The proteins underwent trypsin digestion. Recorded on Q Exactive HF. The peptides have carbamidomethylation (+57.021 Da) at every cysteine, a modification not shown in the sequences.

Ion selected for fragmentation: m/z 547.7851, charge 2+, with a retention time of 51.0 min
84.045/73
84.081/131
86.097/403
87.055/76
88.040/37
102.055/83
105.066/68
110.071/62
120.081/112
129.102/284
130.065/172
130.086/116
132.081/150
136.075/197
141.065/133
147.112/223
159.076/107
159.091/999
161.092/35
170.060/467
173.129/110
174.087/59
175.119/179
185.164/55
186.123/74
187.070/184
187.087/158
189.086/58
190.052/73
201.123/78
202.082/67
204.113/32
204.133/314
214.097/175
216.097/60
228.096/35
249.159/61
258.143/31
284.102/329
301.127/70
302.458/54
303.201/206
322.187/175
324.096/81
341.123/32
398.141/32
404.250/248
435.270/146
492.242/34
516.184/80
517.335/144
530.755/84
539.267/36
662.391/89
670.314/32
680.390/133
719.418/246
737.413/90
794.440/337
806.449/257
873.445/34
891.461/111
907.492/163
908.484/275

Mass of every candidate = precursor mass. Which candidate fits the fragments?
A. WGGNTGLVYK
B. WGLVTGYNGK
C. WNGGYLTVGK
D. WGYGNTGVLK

The answer is C. Matched b and y ions: 5 for A, 3 for B, 10 for C and 3 for D.

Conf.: 0.99
Identified fragments: 84.081 (K-NH3 immonium), 86.097 (L/I immonium), 87.055 (N immonium), 129.102 (y1-H2O+), 130.086 (y1-NH3+), 136.075 (Y immonium), 147.112 (y1+), 159.091 (W immonium), 173.129 (internal-TV-CO), 186.123 (y2-H2O+), 201.123 (internal-TV), 204.133 (y2+), 258.143 (internal-TVG), 284.102 (b2-NH3+), 301.127 (b2+), 303.201 (y3+), 341.123 (b3-NH3+), 398.141 (b4-NH3+), 404.250 (y4+), 517.335 (y5+), 539.267 (parent-NH3++), 662.391 (y6-H2O+), 680.390 (y6+), 719.418 (y7-H2O+), 737.413 (y7+), 794.440 (y8+), 891.461 (y9-NH3+), 908.484 (y9+)